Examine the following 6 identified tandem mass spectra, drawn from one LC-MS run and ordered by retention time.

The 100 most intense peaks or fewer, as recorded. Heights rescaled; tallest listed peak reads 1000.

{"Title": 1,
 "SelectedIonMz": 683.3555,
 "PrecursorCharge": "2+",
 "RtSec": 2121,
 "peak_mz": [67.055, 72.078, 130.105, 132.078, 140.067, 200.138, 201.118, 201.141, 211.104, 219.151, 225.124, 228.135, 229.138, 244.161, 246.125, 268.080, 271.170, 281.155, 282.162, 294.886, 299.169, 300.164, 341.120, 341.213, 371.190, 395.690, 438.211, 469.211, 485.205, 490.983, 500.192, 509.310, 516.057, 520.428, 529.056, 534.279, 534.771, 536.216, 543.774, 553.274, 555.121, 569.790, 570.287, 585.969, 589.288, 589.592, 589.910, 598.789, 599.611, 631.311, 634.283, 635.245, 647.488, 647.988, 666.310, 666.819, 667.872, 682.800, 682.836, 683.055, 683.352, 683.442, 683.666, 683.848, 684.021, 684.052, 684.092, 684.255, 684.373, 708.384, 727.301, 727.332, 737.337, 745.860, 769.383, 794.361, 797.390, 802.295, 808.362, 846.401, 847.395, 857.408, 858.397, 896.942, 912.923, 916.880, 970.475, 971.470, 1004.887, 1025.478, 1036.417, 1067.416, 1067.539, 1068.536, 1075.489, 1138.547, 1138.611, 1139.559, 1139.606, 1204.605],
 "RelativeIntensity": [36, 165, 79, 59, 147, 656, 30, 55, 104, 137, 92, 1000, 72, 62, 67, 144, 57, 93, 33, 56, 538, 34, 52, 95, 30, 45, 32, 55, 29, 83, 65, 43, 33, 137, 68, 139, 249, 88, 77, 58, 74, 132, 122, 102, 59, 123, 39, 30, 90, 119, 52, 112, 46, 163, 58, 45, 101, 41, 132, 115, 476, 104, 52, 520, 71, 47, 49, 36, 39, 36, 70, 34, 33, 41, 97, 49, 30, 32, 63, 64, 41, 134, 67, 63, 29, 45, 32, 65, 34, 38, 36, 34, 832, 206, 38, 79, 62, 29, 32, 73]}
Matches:
  NLAPISEGGGEPPK (90%)
Bond coverage: 6 of 13
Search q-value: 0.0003
Peak labels: [(200.138, "a2"), (201.141, "a2 13C"), (211.104, "b2-17"), (228.135, "b2"), (229.138, "b2 13C"), (244.161, "y2"), (281.155, "b3-18"), (282.162, "b3-18 13C"), (299.169, "b3"), (341.213, "y3"), (509.310, "b5"), (534.279, "y11(2+)"), (569.790, "y12(2+)"), (570.287, "y12(2+) 13C"), (683.352, "precursor(2+)"), (683.848, "precursor(2+) 13C"), (857.408, "y9"), (970.475, "y10"), (1025.478, "b11"), (1067.539, "y11"), (1068.536, "y11 13C")]

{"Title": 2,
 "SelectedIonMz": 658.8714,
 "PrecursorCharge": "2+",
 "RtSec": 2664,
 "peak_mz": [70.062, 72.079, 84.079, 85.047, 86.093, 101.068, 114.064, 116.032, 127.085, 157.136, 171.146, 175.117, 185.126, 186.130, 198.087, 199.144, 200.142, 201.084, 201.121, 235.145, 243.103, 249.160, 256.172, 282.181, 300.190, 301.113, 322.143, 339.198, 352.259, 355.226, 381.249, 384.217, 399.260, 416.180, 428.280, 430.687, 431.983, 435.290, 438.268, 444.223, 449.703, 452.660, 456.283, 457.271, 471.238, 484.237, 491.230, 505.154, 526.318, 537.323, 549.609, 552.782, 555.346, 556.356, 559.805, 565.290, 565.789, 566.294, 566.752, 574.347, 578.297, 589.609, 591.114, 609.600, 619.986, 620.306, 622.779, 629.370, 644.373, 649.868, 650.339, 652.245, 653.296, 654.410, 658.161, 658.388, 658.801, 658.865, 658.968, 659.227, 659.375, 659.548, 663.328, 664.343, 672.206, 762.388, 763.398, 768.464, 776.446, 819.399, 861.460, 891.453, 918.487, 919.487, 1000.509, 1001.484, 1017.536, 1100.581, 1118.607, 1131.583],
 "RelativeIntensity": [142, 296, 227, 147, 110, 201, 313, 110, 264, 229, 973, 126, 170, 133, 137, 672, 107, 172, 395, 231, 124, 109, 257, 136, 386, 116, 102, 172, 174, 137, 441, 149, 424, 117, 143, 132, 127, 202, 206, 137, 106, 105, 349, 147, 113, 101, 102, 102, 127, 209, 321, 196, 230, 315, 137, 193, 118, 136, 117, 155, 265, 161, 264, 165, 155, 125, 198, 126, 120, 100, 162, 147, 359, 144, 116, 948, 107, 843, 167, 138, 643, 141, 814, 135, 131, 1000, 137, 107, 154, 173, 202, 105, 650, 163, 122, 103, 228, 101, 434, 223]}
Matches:
  VVTVGVVGGSDLSK (90%)
Bond coverage: 7 of 13
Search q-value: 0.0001
Peak labels: [(72.079, "immonium V"), (86.093, "immonium L/I"), (171.146, "a2"), (199.144, "b2"), (282.181, "b3-18"), (300.190, "b3"), (381.249, "b4-18"), (399.260, "b4"), (438.268, "b5-18"), (456.283, "b5"), (555.346, "b6"), (559.805, "y12(2+)"), (649.868, "precursor-18(2+)"), (654.410, "b7"), (663.328, "y7"), (762.388, "y8"), (763.398, "y8 13C"), (768.464, "b9"), (861.460, "y9"), (918.487, "y10"), (919.487, "y10 13C"), (1000.509, "y11-17"), (1017.536, "y11"), (1100.581, "y12-18"), (1118.607, "y12")]

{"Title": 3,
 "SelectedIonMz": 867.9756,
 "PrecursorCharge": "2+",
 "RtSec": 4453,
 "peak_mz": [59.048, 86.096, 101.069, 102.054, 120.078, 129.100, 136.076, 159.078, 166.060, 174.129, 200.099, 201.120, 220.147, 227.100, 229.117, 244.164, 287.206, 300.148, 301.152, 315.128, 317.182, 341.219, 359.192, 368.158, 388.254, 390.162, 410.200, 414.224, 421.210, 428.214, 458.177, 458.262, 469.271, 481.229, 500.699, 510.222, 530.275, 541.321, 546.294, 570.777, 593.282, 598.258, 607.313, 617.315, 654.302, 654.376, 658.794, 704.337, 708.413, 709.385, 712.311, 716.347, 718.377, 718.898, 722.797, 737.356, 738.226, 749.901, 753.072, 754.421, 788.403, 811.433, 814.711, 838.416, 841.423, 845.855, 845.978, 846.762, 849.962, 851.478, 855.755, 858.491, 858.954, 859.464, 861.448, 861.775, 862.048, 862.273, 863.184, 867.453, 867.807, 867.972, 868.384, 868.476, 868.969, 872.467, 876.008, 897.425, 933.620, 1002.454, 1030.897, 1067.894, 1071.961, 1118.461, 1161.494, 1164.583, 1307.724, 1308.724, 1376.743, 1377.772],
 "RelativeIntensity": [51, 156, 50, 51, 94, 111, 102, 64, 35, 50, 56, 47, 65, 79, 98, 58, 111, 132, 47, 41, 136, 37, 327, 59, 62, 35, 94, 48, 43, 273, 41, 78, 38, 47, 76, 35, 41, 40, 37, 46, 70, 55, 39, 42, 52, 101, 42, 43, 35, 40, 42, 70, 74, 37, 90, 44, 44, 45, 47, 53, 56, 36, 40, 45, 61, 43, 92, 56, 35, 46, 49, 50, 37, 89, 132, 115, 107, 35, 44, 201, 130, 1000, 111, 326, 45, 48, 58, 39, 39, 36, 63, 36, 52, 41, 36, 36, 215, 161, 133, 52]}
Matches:
  LDAQPELFIHIVPDK (99%)
Bond coverage: 9 of 14
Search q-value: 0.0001
Peak labels: [(86.096, "immonium L/I"), (101.069, "immonium Q"), (102.054, "immonium E"), (120.078, "immonium F"), (201.120, "a2"), (229.117, "b2"), (300.148, "b3"), (301.152, "b3 13C"), (315.128, "internal DAQ"), (359.192, "y3"), (410.200, "b4-18"), (428.214, "b4"), (458.262, "y4"), (541.321, "y9(2+)"), (654.302, "b6"), (654.376, "y11(2+)"), (708.413, "y6"), (709.385, "y12-18(2+)"), (811.433, "y14(2+)"), (858.954, "precursor-18(2+)"), (859.464, "precursor-17(2+)"), (867.972, "precursor(2+)"), (868.476, "precursor(2+) 13C"), (897.425, "b8-17"), (1164.583, "b10"), (1307.724, "y11"), (1308.724, "y11 13C"), (1376.743, "b12")]

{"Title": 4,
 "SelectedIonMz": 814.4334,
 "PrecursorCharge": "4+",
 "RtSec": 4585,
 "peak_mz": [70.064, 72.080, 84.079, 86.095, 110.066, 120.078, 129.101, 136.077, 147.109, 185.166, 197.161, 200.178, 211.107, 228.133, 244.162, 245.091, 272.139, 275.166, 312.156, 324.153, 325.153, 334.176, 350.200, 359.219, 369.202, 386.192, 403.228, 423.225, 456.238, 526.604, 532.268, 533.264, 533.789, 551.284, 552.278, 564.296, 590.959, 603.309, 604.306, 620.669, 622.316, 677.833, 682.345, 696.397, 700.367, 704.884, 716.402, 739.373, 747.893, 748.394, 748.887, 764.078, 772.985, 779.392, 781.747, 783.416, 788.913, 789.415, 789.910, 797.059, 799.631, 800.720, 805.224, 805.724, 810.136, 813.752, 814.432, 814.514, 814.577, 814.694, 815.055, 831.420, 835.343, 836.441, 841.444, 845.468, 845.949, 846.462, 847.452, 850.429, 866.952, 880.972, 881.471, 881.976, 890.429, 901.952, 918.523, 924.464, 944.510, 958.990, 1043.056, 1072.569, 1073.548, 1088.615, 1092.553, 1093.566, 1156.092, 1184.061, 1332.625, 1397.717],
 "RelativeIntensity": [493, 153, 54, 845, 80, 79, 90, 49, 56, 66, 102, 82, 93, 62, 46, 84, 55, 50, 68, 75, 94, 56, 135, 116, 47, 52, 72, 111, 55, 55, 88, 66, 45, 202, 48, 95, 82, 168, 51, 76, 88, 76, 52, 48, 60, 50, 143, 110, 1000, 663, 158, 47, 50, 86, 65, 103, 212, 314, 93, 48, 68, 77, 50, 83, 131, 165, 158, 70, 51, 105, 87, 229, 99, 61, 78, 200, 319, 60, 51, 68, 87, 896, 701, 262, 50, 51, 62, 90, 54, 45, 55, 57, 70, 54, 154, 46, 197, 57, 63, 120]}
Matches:
  KLAGDPNLHFVESPALAPPEVQIDLAEQQK (90%)
Bond coverage: 11 of 29
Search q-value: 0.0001
Peak labels: [(70.064, "immonium P"), (72.080, "immonium V"), (86.095, "immonium L/I"), (129.101, "y1-18"), (228.133, "internal NL"), (324.153, "internal PPE"), (403.228, "y3"), (423.225, "internal PPEV"), (532.268, "y4"), (551.284, "internal PPEVQ"), (603.309, "y5"), (682.345, "internal PEVQID"), (716.402, "y6"), (739.373, "y13-17(2+)"), (747.893, "y13(2+)"), (748.394, "y13(2+) 13C"), (783.416, "y14(2+)"), (788.913, "b15(2+)"), (789.415, "b15(2+) 13C"), (789.910, "b15(2+) 13C2"), (814.432, "precursor(4+)"), (831.420, "y7"), (836.441, "b16-18(2+)"), (845.468, "b16(2+)"), (866.952, "y16-17(2+)"), (880.972, "b17(2+)"), (881.471, "b17(2+) 13C"), (881.976, "b17(2+) 13C2"), (944.510, "y8"), (958.990, "y18-17(2+)"), (1072.569, "y9"), (1156.092, "b22(2+)"), (1397.717, "y12")]

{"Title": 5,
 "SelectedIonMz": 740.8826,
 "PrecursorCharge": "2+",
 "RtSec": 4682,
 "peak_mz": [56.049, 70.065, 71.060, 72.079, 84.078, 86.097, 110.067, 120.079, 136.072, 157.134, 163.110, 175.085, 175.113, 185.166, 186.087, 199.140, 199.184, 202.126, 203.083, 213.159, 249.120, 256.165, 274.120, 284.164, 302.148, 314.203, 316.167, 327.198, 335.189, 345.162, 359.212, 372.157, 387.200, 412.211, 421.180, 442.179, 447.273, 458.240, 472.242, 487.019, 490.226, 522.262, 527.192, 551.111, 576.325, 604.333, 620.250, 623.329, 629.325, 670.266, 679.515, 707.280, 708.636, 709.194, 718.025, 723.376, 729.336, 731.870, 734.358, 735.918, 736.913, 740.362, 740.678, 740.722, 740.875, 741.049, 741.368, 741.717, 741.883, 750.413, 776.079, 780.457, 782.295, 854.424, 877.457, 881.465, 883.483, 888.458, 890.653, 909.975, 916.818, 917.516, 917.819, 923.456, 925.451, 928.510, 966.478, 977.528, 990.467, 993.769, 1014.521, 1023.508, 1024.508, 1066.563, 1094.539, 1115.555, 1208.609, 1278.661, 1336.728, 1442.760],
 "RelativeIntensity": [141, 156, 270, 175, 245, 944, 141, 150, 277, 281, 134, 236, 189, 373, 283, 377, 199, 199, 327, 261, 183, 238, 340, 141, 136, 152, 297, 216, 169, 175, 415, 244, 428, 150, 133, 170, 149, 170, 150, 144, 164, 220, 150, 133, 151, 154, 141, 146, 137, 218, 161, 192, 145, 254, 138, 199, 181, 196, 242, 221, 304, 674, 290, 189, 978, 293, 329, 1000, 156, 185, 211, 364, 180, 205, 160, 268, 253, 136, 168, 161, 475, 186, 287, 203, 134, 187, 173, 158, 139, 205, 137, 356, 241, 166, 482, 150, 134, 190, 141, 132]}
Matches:
  AMALAGSEFLDSLR (90%)
Bond coverage: 6 of 13
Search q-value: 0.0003
Peak labels: [(86.097, "immonium L/I"), (120.079, "immonium F"), (175.085, "a2"), (203.083, "b2"), (274.120, "b3"), (387.200, "b4"), (458.240, "b5"), (472.242, "y4-18"), (731.870, "precursor-18(2+)"), (740.875, "precursor(2+)"), (750.413, "y6"), (966.478, "y8"), (1023.508, "y9"), (1024.508, "y9 13C"), (1094.539, "y10"), (1278.661, "y12")]

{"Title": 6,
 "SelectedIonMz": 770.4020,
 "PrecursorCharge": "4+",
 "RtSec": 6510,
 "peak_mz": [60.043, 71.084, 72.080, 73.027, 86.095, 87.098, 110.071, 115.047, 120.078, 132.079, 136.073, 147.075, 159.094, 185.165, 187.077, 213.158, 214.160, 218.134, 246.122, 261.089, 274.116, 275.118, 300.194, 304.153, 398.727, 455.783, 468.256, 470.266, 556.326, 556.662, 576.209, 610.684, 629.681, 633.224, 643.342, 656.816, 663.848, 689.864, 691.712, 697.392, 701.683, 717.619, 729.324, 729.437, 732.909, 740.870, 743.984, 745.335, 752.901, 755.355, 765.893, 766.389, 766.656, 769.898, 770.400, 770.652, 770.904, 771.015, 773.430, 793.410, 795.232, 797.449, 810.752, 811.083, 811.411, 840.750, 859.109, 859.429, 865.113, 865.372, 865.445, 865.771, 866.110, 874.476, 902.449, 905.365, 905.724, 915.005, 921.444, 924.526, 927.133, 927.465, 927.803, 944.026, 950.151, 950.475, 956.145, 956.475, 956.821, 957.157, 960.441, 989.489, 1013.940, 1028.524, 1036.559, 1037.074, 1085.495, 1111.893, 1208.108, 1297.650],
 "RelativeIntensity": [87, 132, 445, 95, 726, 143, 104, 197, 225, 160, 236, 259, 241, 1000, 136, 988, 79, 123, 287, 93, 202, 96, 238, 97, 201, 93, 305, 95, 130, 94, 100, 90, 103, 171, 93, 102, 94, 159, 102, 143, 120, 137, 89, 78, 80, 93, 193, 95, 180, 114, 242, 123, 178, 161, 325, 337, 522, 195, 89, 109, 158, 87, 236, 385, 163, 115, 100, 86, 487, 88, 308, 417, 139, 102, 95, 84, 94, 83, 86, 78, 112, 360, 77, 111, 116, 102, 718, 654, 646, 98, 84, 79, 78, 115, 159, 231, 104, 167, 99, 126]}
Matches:
  LVSWYDNEWGYSSRVVDLIVHIAKTQ (90%)
Bond coverage: 10 of 25
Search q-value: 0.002
Peak labels: [(60.043, "immonium S"), (72.080, "immonium V"), (86.095, "immonium L/I"), (87.098, "immonium L/I 13C"), (110.071, "immonium H"), (136.073, "immonium Y"), (147.075, "y1"), (159.094, "immonium W"), (185.165, "a2"), (213.158, "b2"), (214.160, "b2 13C"), (246.122, "internal SW-28"), (274.116, "internal SW"), (300.194, "b3"), (398.727, "y7(2+)"), (468.256, "b4-18"), (470.266, "internal RVVD"), (697.392, "y6"), (765.893, "precursor-18(4+)"), (810.752, "y21(3+)"), (811.083, "y21(3+) 13C"), (811.411, "y21(3+) 13C2"), (865.113, "y22(3+)"), (865.445, "y22(3+) 13C"), (865.771, "y22(3+) 13C2"), (866.110, "y22(3+) 13C3"), (915.005, "y16(2+)"), (927.133, "y23(3+)"), (927.465, "y23(3+) 13C"), (927.803, "y23(3+) 13C2"), (956.145, "y24(3+)"), (956.475, "y24(3+) 13C"), (1036.559, "y18(2+)"), (1085.495, "b18(2+)")]

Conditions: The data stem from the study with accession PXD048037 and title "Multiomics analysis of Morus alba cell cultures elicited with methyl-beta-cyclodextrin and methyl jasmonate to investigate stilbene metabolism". The sample analysed here came from Morus alba. Sample details: material: suspension culture cells; extract: total protein, phenol extraction, tryptic digest. The sample was digested using trypsin. The instrument in this experiment was 6550 iFunnel Q-TOF LC/MS; ions were fragmented by CID.